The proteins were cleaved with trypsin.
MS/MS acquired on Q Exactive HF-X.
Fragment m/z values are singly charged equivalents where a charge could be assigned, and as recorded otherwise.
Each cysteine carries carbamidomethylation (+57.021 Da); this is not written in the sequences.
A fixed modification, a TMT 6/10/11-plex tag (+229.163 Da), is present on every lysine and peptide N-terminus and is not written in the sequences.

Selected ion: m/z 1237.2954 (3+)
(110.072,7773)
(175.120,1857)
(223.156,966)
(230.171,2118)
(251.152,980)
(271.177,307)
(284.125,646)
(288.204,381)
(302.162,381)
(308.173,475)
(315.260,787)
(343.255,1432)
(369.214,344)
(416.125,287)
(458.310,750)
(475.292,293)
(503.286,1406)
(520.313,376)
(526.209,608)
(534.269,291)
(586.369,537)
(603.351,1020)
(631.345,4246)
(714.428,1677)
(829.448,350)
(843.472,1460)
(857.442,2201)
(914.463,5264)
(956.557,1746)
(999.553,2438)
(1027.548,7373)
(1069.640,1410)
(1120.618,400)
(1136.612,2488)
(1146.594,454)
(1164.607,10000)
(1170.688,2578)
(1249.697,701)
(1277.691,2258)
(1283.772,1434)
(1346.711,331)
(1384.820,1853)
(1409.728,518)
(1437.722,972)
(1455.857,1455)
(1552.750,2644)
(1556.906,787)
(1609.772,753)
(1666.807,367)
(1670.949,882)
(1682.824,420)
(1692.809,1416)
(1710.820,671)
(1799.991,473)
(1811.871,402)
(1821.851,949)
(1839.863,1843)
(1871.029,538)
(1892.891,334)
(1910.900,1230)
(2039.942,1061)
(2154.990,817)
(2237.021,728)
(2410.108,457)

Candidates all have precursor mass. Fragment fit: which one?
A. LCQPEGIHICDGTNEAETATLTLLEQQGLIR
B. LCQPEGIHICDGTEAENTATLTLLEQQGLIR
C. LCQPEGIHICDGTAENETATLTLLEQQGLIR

The peptide is LCQPEGIHICDGTEAENTATLTLLEQQGLIR (B).

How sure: 0.99
Ions assigned:
175.12	y1+
288.20	y2+
458.31	y4+
586.37	y5+
714.43	y6+
843.47	y7+
956.56	y8+
1069.64	y9+
1170.69	y10+
1283.77	y11+
1384.82	y12+
1455.86	y13+
1556.91	y14+
1670.95	y15+
1799.99	y16+
1871.03	y17+
343.26	b1+
503.29	b2+
631.35	b3+
857.44	b5+
914.46	b6+
1027.55	b7+
1164.61	b8+
1277.69	b9+
1437.72	b10+
1552.75	b11+
1609.77	b12+
1710.82	b13+
1839.86	b14+
1910.90	b15+
2039.94	b16+
271.18	y2-NH3+
1146.59	b8-H2O+
1692.81	b13-H2O+
1821.85	b14-H2O+
1892.89	b15-H2O+
2237.02	b18-H2O+
2410.11	b20-NH3+
315.26	a1+
475.29	a2+
603.35	a3+
829.45	a5+
999.55	a7+
1136.61	a8+
1249.70	a9+
1409.73	a10+
1682.82	a13+
1811.87	a14+
223.16	int. IH-CO
251.15	int. IH
284.13	int. PEG
308.17	int. GIH
526.21	int. HICD
534.27	int. PEGIH
110.07	imm(H)
230.17	whole tag